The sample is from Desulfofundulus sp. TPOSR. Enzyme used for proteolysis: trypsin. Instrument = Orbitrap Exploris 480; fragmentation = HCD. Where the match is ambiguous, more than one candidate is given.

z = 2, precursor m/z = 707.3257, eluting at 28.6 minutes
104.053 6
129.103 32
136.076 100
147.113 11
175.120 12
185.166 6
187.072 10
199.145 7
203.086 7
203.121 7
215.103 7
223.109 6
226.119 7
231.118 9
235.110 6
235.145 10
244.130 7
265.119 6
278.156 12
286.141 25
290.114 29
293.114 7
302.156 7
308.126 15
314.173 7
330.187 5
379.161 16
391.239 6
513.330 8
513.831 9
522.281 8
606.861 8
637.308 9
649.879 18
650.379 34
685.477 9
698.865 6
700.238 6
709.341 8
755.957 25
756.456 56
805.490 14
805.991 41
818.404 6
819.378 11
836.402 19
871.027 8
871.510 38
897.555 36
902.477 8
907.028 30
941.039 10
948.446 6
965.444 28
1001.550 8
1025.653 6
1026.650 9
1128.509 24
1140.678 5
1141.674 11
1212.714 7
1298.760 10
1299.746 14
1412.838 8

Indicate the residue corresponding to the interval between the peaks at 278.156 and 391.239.
Peak-to-peak difference 113.083; matches leucine or isoleucine (L/I), residue mass 113.084.

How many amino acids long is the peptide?
12 residues long.

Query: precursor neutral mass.
First m/z − 1.00728, then × 2: 1412.637 Da.

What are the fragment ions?
y1+ = 147.113 | y2+ = 278.156 | y3+ = 391.239 | y4+ = 522.281 | y5+ = 637.308 | y7+ = 836.402 | y8+ = 965.444 | y9+ = 1128.509 | b2+ = 187.072 | b3+ = 286.141 | y1-H2O+ = 129.103 | y7-NH3+ = 819.378 | imm M = 104.053 | imm Y = 136.076

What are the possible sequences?
1. ADVYEQADMIMK	99%

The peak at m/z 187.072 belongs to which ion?
For m/z 187.072, the assignment is b2+: the first 2 residues (AD), charge 1+.

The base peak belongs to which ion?
At m/z 136.076: imm Y, corresponding to the immonium ion of tyrosine.